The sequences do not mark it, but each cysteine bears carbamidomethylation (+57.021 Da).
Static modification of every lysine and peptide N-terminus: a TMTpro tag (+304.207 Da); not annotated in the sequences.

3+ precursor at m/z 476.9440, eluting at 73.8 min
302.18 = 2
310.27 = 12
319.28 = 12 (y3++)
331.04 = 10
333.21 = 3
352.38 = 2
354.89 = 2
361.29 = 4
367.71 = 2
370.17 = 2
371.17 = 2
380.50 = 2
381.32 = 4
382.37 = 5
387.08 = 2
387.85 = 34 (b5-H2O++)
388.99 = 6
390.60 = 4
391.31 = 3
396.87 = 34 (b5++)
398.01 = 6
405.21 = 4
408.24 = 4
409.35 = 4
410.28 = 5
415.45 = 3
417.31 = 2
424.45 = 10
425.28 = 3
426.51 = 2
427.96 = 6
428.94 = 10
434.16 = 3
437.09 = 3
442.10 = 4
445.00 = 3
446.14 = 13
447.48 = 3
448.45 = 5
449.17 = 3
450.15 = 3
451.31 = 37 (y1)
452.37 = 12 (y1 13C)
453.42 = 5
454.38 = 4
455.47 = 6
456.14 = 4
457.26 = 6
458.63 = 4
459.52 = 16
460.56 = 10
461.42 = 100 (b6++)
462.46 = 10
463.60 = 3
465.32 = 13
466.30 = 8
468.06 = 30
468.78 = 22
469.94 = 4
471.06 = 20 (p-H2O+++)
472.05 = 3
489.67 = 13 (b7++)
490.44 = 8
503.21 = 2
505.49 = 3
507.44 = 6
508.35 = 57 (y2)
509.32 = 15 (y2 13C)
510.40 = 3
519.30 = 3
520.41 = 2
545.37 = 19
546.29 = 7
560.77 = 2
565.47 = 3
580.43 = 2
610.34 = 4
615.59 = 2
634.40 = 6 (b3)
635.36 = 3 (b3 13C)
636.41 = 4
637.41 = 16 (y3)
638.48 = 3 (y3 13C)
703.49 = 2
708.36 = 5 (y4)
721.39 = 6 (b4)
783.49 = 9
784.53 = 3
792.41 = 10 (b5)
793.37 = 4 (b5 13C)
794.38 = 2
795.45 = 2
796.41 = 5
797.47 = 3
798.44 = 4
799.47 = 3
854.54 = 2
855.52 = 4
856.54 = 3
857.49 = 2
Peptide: TVESAEGK 0.99
Monoisotopic mass: 1427.8117 Da | Explained intensity: 48% | Protein match: TATA element modulatory factor (TMF1, P82094) | Species: Homo sapiens | Observed mass: 1427.810 Da

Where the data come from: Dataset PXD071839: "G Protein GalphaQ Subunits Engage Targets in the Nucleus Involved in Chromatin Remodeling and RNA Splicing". Taxonomy: Homo sapiens. The sample: strain: HEK293A; material: cells; extract: streptavidin pulldown of biotinylated proteins; multiplexed conditions: Galphaq(Q209L)-TurboID, Galphaq(wild type)-TurboID, TurboID-CaaX control. Proteolysis was carried out with trypsin. Mass spectrometer: Orbitrap Fusion. Fragmentation method: CID. Low-resolution MS/MS; allow 0.5 m/z on fragment masses.